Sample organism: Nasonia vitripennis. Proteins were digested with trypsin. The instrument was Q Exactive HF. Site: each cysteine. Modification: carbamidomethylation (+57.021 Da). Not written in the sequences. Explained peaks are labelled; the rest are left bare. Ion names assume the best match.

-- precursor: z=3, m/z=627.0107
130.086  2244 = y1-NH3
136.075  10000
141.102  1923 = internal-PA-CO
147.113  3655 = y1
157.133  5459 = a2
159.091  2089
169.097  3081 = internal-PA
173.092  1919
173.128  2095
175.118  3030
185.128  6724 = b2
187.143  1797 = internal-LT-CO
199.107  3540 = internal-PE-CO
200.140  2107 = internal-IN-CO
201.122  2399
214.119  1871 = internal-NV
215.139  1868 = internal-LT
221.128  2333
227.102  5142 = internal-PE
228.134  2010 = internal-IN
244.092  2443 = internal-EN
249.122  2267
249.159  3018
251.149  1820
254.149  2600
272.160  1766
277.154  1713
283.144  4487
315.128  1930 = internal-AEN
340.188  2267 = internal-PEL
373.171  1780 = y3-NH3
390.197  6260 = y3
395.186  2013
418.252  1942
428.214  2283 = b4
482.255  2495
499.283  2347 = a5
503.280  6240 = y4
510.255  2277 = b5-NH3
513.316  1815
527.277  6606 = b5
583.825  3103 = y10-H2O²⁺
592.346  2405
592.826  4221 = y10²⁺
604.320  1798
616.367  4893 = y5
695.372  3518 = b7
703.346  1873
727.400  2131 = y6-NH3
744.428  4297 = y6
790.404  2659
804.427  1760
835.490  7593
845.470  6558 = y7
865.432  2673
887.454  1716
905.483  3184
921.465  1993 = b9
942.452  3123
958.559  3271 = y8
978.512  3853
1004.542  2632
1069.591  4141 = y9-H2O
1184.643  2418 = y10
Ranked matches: {"LAENVPAPELTQIINEK": "confident, 99%"}
Precursor mass error: +0.2 ppm | Share of listed intensity explained: 58% | Cleavages seen: 11 of 16 | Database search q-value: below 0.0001 | Organism: Nasonia vitripennis